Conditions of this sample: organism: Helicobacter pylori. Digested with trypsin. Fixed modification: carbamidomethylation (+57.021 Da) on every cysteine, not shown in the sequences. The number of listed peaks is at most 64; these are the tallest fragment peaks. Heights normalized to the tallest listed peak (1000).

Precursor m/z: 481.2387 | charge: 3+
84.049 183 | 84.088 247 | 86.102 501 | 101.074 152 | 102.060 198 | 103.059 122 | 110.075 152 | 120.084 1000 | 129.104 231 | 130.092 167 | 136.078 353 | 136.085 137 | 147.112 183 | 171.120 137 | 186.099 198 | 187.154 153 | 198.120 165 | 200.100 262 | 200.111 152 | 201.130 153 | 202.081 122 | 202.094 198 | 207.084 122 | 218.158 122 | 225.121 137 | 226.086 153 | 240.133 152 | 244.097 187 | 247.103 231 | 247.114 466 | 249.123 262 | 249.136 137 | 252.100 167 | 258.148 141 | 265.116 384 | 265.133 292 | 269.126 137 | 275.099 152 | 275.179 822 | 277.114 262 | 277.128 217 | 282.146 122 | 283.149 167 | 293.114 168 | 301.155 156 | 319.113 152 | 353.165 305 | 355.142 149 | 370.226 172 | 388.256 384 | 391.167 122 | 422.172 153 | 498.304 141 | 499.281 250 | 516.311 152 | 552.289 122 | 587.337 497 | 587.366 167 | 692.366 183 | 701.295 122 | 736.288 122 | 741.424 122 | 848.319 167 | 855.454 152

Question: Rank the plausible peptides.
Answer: {"EYFENATAQIGAK": 0.99}

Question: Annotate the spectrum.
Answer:
- 101.074: imm. Q
- 129.104: y1-H2O
- 136.078: imm. Y
- 147.112: y1
- 201.130: y2-NH3
- 218.158: y2
- 258.148: y3-NH3
- 265.116: a2
- 275.099: b2-H2O
- 275.179: y3
- 293.114: b2
- 301.155: TAQ internal
- 388.256: y4
- 391.167: FEN internal
- 422.172: b3-H2O
- 499.281: y5-NH3
- 516.311: y5
- 587.337: y6
- 736.288: b6-H2O
- 741.424: y8-H2O
- 855.454: y9-H2O

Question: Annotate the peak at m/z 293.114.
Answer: The peak at m/z 293.114 is b2: the first 2 residues (EY), charge 1+.